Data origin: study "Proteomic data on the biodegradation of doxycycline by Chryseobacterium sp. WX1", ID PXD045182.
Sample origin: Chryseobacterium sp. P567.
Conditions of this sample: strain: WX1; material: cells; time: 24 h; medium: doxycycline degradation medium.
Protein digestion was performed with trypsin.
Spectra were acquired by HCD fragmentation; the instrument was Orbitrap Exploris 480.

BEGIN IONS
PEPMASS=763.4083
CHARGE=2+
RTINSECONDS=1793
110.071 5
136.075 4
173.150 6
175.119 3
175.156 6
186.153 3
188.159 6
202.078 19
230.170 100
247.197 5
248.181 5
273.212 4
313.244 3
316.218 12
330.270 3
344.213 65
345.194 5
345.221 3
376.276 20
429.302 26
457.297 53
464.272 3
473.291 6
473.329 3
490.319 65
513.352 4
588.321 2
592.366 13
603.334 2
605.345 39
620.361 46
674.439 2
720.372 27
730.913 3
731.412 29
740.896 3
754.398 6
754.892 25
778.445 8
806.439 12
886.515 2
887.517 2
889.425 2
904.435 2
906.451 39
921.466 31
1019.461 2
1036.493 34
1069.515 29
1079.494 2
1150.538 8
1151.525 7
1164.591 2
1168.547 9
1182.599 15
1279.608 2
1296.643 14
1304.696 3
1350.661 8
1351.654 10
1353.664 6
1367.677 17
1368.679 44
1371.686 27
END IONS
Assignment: (+229.16)-NLYWDDNK(+229.16) (0.99)
Mods: a TMT 6/10/11-plex tag on the N-terminus and a TMT 6/10/11-plex tag on K8; Formula: C64[13C]8H106N14[15N]2O20; Error: +2.8 ppm; Order taken from the database: none
Assignments: 376.276 y1; 490.319 y2; 605.345 y3; 720.372 y4; 906.451 y5; 1069.515 y6; 1182.599 y7; 344.213 b1; 457.297 b2; 620.361 b3; 806.439 b4; 921.466 b5; 1036.493 b6; 1150.538 b7; 473.291 y2-NH3; 588.321 y3-NH3; 889.425 y5-NH3; 1164.591 y7-H2O; 603.334 b3-NH3; 904.435 b5-NH3; 1019.461 b6-NH3; 316.218 a1; 429.302 a2; 592.366 a3; 778.445 a4; 754.398 parent-H2O 2+; 754.892 parent-NH3 2+; 136.075 imm(Y); 230.170 intact tag